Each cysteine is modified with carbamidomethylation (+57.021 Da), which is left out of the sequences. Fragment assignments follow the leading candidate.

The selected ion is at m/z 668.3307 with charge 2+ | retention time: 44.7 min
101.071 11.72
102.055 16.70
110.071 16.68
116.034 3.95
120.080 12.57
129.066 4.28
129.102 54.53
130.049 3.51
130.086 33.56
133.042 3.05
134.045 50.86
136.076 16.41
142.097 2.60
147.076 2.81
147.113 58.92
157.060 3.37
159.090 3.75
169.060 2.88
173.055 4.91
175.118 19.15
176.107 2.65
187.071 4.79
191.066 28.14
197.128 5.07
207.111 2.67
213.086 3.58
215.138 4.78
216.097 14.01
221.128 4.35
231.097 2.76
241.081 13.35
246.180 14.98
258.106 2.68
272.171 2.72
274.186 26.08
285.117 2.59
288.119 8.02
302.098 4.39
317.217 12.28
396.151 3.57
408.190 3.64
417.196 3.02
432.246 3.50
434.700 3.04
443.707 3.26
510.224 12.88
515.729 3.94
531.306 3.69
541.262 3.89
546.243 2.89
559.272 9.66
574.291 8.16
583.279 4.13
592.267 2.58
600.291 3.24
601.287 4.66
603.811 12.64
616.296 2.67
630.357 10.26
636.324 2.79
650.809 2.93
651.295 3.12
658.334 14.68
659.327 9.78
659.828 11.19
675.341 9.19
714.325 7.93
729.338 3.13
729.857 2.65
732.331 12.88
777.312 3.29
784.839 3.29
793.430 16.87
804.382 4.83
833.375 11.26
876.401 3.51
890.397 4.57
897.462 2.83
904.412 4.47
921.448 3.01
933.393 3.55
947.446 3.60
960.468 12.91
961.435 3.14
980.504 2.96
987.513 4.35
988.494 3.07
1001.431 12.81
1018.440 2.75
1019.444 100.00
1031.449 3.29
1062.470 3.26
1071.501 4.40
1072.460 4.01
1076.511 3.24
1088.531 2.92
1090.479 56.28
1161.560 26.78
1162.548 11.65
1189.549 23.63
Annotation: y1+ +K (147.113); y2+ +V (246.180); y3+ +A (317.217); y4+ +D (432.246); y11++ (603.811); b5+ (601.287); b6+ +M (732.331); b7+ +T (833.375); b7++ (417.196); b8+ +A (904.412); b9+ +D (1019.444); b9++ (510.224); b10+ +A (1090.479); b11+ +V (1189.549); y1-H2O+ (129.102); y1-NH3+ (130.086); y8-H2O+ (804.382); y10-NH3+ (1076.511); b5-H2O+ (583.279); b6-H2O+ (714.325); b7-H2O++ (408.190); b8-H2O++ (443.707); b9-H2O+ (1001.431); b10-H2O+ (1072.460); a1+ (102.055); a2+ (215.138); a11+ (1161.560); precursor-H2O++ (659.327); int AD (187.071); int ADA (258.106); int TAD (288.119); precursor-H2O++ iso1 (659.828)
Plausible peptides:
* EIRDSMTADAVK, almost certain, 99%
Modified residues: none; Elemental formula: C54H94N16O21S; Precursor mass error: -2.4 ppm; Explained intensity: 54%; Cleavages seen: 8 of 11; Measured neutral mass: 1334.647 Da; Order taken from the database: I2-S5

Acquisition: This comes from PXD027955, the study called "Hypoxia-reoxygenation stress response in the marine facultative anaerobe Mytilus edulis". The biological material was derived from Mytilus edulis. Recorded for this sample: material: digestive gland mitochondria; extract: phosphoprotein enrichment; treatment: hypoxia-reoxygenation (10 min anoxia, 15 min reoxygenation). Digested with trypsin. Source instrument: Q Exactive.